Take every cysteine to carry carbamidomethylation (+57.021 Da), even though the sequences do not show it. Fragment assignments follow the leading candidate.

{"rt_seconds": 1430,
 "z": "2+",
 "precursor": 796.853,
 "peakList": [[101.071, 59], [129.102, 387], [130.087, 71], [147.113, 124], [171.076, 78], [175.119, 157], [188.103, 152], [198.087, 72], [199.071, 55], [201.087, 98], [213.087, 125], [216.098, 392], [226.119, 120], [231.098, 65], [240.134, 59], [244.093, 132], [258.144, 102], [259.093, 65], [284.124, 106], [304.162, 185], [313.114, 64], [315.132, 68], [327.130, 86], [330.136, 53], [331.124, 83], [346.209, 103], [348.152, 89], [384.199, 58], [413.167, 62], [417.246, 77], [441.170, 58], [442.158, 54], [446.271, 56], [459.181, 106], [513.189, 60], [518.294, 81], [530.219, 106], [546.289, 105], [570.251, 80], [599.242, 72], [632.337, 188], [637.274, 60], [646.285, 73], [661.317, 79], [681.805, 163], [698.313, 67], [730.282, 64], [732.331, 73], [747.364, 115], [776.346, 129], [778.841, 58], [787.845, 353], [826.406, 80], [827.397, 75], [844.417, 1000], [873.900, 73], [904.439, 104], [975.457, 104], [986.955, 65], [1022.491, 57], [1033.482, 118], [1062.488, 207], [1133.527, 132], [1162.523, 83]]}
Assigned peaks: 175.119 (y1), 304.162 (y2), 546.289 (y4), 661.317 (y5), 776.346 (y6), 904.439 (y7), 1033.482 (y8), 1162.523 (y9), 646.285 (y10^2+), 681.805 (y11^2+), 732.331 (y12^2+), 231.098 (b2), 213.087 (b2-18), 284.124 (b3-18), 413.167 (b4-18), 787.845 (prec-18^2+)
Assignment: ETAEEEKDDLEER
Reliability: 0.99
Not ruled out: none
Modifications: none
Chemical formula: C63H101N17O31
Calculated mass: 1591.6849 Da
Backbone bonds with an ion: 11 of 12
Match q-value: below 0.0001
Precursor neutral mass: 1591.691 Da
Apparently also in the isolation window: NTDQASMPDNTAAQK (2+, m/z 796.35): 147.113 (y1), 216.098 (b2), 331.124 (b3), 346.209 (y3), 417.246 (y4), 459.181 (b4), 518.294 (y5), 530.219 (b5), 632.337 (y6), 747.364 (y7), 844.417 (y8), 975.457 (y9), 1062.488 (y10), 1133.527 (y11)

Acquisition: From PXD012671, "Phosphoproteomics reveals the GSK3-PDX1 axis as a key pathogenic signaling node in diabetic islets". Species in the dataset: Homo sapiens and Mus musculus. Experimental condition: material: pancreatic islets. Proteins were cut into peptides with trypsin. Spectra were acquired by HCD fragmentation; the instrument was Q Exactive.